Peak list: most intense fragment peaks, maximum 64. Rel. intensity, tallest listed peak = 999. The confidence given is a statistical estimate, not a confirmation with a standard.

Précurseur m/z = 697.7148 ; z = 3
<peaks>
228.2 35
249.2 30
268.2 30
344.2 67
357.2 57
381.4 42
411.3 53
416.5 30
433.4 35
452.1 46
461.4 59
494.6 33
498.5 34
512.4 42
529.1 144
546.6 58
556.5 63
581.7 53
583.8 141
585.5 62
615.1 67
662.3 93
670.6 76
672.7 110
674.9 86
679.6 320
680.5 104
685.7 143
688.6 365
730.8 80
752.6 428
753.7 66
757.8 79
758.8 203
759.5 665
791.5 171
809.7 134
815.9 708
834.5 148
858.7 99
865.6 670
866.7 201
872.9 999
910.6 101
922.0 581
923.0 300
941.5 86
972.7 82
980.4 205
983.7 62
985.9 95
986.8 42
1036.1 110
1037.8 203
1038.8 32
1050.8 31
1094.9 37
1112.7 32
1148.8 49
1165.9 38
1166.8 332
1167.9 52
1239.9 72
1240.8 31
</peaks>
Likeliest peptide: FTIVIGDQELENNK[+8.0142]IDVK[+8.0142]
Match confidence: fairly confident, 90%
PTMs: a heavy SILAC label on K14 and a heavy SILAC label on K18
Error: -0.2 ppm
Cleavages seen: 6 of 17
Source protein: Histidine--tRNA ligase (hisS, A6QHH3)
Precursor neutral mass: 2090.123 Da
Order not fixed by the main ion series: D7-K18
Peak identities: y14^2+ = 815.9 | y15^2+ = 865.6 | y13^2+ = 759.5 | y16^2+ = 922.0 | b16-H2O^2+ = 910.6 | y17^2+ = 972.7 | y12^2+ = 730.8 | b3-H2O = 344.2 | b4 = 461.4 | b2 = 249.2

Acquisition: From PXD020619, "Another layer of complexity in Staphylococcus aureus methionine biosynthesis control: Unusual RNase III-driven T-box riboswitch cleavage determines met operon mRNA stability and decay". Sample origin: Staphylococcus aureus subsp. aureus str. Newman. Sample details: strain: Newman; material: cells; medium: chemically defined medium without methionine; treatment: methionine addition after methionine deprivation; dose: 10 mM methionine. Digest: trypsin. Fragment tolerance: 0.5 m/z.